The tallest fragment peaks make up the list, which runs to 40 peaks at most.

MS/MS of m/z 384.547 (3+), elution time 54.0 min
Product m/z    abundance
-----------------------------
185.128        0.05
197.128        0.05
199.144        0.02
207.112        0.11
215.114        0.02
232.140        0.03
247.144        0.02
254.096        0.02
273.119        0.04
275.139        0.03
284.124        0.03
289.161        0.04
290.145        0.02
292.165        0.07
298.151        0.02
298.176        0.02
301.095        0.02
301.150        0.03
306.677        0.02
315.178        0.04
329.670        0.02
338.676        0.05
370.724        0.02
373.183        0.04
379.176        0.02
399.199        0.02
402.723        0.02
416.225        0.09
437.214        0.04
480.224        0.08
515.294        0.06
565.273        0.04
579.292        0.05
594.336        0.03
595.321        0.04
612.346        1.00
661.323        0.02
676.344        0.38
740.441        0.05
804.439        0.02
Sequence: LAYKPVTM(ox)GR, near certain
Modifications: oxidation on M8
Molecular formula: C51H86N14O14S
Monoisotopic mass: 1150.6169 Da
Share of listed intensity explained: 73%
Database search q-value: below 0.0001
Protein: succinate dehydrogenase (CT2042, Q8KAV9)
Protein positions: 550-559
Taxon: Chlorobaculum tepidum
Annotated peaks:
- b2, 185.13
- y2-NH3, 215.11
- y2, 232.14
- int. PVT, 298.18
- y6-CH4SO²⁺, 306.68
- y3-CH4SO, 315.18
- y6-H2O²⁺, 329.67
- y6²⁺, 338.68
- y7-CH4SO²⁺, 370.72
- y3, 379.18
- y7²⁺, 402.72
- y4-CH4SO, 416.23
- y4, 480.22
- y5-CH4SO, 515.29
- y5, 579.29
- y6-CH4SO, 612.35
- y6, 676.34
- y7-CH4SO, 740.44
- y7, 804.44

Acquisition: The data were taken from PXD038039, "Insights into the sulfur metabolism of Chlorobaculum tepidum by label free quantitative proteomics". Organism: Chlorobaculum tepidum TLS. Sample conditions: material: whole cell lysate; time: 40 hours post incubation. Protein digestion was performed with trypsin. Fragmentation type: HCD.